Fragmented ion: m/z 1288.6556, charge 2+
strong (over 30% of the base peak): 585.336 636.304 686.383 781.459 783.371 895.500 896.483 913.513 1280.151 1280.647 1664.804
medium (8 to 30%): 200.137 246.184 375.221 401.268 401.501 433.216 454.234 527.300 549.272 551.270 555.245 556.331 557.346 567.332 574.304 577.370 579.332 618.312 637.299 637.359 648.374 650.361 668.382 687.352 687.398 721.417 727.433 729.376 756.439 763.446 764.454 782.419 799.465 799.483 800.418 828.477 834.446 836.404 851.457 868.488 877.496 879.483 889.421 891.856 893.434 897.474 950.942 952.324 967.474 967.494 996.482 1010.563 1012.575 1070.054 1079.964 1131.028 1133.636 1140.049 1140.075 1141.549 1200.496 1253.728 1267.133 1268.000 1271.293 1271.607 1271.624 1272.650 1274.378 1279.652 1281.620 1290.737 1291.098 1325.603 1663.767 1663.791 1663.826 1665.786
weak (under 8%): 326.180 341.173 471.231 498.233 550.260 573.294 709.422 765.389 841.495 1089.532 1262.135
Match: ALLTWTLNPQIDNEALFSC[+71.0371]EVK
ID confidence: 99%
Calculated monoisotopic mass: 2575.2992 Da
Precursor mass error: -1.0 ppm
Intensity explained: 52%
Bond coverage: 14 of 21
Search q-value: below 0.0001
Protein match: Immunoglobulin superfamily member 21 (IGSF21, Q96ID5)
Protein positions: 303-324
Residues whose order the peaks leave open: A1-L3, Q10-I11, D12-E14, A15-L16, V21-K22
Labelled peaks: {"246.18": "y2", "375.22": "y3", "549.27": "y4", "636.30": "y5", "783.37": "y6", "967.49": "y8", "1325.60": "y11", "1663.79": "y14", "889.42": "y15^2", "996.48": "y17^2", "1089.53": "y18^2", "1140.05": "y19^2", "585.34": "b5", "686.38": "b6", "799.47": "b7", "913.51": "b8", "1010.56": "b9", "1131.03": "y19-H2O^2", "567.33": "b5-H2O", "668.38": "b6-H2O", "781.46": "b7-H2O", "895.50": "b8-H2O", "896.48": "b8-NH3", "1663.83": "b15-NH3", "557.35": "a5", "1279.65": "parent-H2O^2", "1280.15": "parent-NH3^2", "1280.65": "parent-NH3^2 13C"}

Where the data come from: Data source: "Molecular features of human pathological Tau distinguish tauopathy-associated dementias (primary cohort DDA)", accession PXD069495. Sample source (organism): Homo sapiens. Recorded for this sample: material: cerebral cortex; clinical group: chronic traumatic encephalopathy; extract: sarkosyl-insoluble fraction. The digest was prepared with trypsin. Instrument used: timsTOF Pro.